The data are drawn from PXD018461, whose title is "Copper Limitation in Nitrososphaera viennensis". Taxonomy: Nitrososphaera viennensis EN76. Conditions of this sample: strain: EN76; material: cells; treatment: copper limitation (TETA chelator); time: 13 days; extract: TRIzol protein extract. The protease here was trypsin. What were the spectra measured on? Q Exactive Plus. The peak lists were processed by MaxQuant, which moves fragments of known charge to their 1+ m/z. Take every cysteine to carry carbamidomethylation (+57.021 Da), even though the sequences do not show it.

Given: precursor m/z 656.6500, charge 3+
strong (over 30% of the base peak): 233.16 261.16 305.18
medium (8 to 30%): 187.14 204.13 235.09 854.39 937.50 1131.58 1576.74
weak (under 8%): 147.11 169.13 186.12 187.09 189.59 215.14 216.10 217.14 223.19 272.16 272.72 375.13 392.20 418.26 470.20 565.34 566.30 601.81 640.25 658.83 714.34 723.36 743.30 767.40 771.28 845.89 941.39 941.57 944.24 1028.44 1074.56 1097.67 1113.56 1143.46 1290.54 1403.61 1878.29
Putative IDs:
* FLMMENAGHGISDFITGK | confident, 99%
Modified residues: none; Elemental formula: C87H134N22O26S2; Theoretical neutral mass: 1966.9281 Da; Precursor mass error: +0.0 ppm; Matched intensity: 88%; Cleavages seen: 14 of 17; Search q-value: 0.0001; Source protein: NAD(P)H-hydrate epimerase (nnrE, A0A060HGH1); Protein positions: 32-49; Measured neutral mass: 1966.928 Da; Residues whose order the peaks leave open: F1-L2, G10-I11, S12-D13
Peak annotations: 147.11 [y(1)+]; 186.12 [y(2)-H2O+]; 187.14 [internal-IT-CO]; 204.13 [y(2)+]; 215.14 [internal-IT]; 233.16 [a(2)+]; 261.16 [b(2)+]; 272.16 [internal-ITG]; 305.18 [y(3)+]; 375.13 [internal-MEN]; 392.20 [b(3)+]; 418.26 [y(4)+]; 565.34 [y(5)+]; 601.81 [y(12)++]; 658.83 [y(13)++]; 714.34 [y(14)-H2O++]; 723.36 [y(14)++]; 767.40 [y(7)+]; 845.89 [y(16)-NH3++]; 854.39 [y(16)++]; 937.50 [y(9)+]; 1074.56 [y(10)+]; 1113.56 [y(11)-H2O+]; 1131.58 [y(11)+]; 1403.61 [b(13)+]; 1576.74 [y(15)+]